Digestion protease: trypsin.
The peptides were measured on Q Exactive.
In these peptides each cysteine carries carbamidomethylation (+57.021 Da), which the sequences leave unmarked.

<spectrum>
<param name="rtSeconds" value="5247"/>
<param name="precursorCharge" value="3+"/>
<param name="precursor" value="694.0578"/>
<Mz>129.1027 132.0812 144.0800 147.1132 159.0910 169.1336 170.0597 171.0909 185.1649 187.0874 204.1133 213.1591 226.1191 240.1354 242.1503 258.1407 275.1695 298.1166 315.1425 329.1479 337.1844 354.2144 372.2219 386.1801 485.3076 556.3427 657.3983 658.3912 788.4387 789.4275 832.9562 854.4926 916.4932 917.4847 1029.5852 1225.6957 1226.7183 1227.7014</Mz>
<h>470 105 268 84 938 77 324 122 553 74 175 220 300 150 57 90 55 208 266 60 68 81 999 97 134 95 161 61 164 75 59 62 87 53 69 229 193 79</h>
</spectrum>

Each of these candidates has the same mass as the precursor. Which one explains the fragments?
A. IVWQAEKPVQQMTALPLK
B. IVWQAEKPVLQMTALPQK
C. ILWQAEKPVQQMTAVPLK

Answer: B (IVWQAEKPVLQMTALPQK).

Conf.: 0.99
Assigned peaks: 129.10 [y1-H2O+], 147.11 [y1+], 159.09 [immonium W], 185.16 [a2+], 213.16 [b2+], 226.12 [int(PQ)], 242.15 [int(LQ)], 258.14 [y2-NH3+], 275.17 [y2+], 315.14 [int(WQ)], 329.15 [int(QAE)], 354.21 [y3-H2O+], 372.22 [y3+], 386.18 [int(WQA)], 485.31 [y4+], 556.34 [y5+], 657.40 [y6+], 788.44 [y7+], 789.43 [b14-H2O++], 832.96 [y15-NH3++], 916.49 [y8+], 1029.59 [y9+], 1225.70 [y11+]